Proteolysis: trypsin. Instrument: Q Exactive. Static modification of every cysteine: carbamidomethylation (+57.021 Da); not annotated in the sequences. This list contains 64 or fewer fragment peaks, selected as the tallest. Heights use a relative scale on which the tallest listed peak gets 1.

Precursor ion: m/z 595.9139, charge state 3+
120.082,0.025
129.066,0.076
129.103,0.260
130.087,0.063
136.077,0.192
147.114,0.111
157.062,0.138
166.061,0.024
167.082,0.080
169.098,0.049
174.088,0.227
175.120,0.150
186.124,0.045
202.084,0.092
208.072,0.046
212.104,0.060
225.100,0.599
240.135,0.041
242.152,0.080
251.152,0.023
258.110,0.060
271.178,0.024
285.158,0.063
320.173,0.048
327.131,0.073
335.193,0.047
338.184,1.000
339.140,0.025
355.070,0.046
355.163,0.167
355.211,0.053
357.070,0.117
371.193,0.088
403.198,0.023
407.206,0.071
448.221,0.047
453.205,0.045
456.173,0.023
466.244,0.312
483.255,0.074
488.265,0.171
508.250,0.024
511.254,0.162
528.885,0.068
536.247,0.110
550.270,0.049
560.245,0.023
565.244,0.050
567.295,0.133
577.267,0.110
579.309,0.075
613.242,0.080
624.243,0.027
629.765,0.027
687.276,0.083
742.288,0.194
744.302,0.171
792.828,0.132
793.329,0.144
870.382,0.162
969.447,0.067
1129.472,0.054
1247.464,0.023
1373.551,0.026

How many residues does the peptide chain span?
The peptide has 14 residues.

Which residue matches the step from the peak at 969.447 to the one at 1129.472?
Delta = 160.025; match: cysteine (C) with carbamidomethylation (residue mass 160.031).

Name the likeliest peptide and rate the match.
{"NSPNDECVKECDYR": "secure, 99%"}

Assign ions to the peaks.
136.077: Imm-Y
174.088: a(2)
175.120: y(1)
202.084: b(2)
320.173: y(2)-H2O
327.131: int(PND)
338.184: y(2)
456.173: int(PNDE)
528.885: y(12)³⁺
565.244: y(8)²⁺
613.242: y(4)
629.765: y(9)²⁺
687.276: y(10)²⁺
742.288: y(5)
744.302: y(11)²⁺
792.828: y(12)²⁺
793.329: y(12)²⁺ 13C
870.382: y(6)
969.447: y(7)
1129.472: y(8)
1373.551: y(10)